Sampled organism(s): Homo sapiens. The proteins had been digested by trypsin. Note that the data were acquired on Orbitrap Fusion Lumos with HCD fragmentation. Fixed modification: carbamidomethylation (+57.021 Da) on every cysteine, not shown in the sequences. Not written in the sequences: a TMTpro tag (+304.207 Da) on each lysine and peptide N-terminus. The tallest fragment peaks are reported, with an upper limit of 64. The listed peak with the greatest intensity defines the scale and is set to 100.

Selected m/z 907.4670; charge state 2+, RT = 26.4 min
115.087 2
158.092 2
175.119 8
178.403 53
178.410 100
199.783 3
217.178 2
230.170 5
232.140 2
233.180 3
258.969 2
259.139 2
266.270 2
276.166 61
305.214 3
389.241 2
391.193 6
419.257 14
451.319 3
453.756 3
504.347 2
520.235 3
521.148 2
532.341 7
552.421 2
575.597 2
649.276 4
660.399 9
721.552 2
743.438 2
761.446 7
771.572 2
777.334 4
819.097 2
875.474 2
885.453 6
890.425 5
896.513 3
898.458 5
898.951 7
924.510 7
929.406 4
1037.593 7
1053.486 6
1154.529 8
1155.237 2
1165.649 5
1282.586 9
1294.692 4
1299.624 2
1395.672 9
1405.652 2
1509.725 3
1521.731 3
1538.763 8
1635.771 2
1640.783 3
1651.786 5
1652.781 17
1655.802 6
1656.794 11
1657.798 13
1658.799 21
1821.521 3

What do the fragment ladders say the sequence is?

A precursor at m/z 907.4670 with charge 2+ means a neutral mass of 1812.919 Da.

y ladder (C-terminus first), start = water + proton (19.018):
y1 175.119: +156.101 = R
y2 276.166: +101.047 = T
y3 391.193: +115.027 = D
y4 520.235: +129.042 = E
y5 649.276: +129.041 = E
y6 777.334: +128.058 = Q
y7 890.425: +113.091 = L/I
y8 1053.486: +163.061 = Y
y9 1154.529: +101.043 = T
y10 1282.586: +128.057 = Q
y11 1395.672: +113.086 = L/I
Between the last y ion and the whole peptide (MH+): 418.25 = N with the terminal +304.21

b ladder as read from the N-terminus, with a proton (1.007) as the base:
b1 419.257: +418.250 = N with the terminal +304.21
b2 532.341: +113.084 = L/I
b3 660.399: +128.058 = Q
b4 761.446: +101.047 = T
b5 924.510: +163.064 = Y
b6 1037.593: +113.083 = L/I
b7 1165.649: +128.056 = Q
b8 1294.692: +129.043 = E
b10 1538.763: +244.071 = a gap that may be D + E, or M(+15.99) + P (this step gives no order)
Last b ion to whole peptide (MH+, less water): 257.15 = a gap that may be R + T (this step gives no order)

The matching sequence is NLQTYLQEEDTR, which has a calculated mass of 1812.918 Da. Note that the steps do not separate L from I.

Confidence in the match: almost certain, 99%
Peaks accounted for: [(175.119, "y1"), (276.166, "y2"), (391.193, "y3"), (520.235, "y4"), (649.276, "y5"), (777.334, "y6"), (890.425, "y7"), (1053.486, "y8"), (1154.529, "y9"), (1282.586, "y10"), (1395.672, "y11"), (419.257, "b1"), (532.341, "b2"), (660.399, "b3"), (761.446, "b4"), (924.510, "b5"), (1037.593, "b6"), (1165.649, "b7"), (1294.692, "b8"), (1538.763, "b10"), (158.092, "y1-NH3"), (259.139, "y2-NH3"), (743.438, "b4-H2O"), (1521.731, "b10-NH3"), (504.347, "a2"), (896.513, "a5"), (898.458, "precursor-H2O^2+"), (898.951, "precursor-NH3^2+"), (305.214, "tag ion")]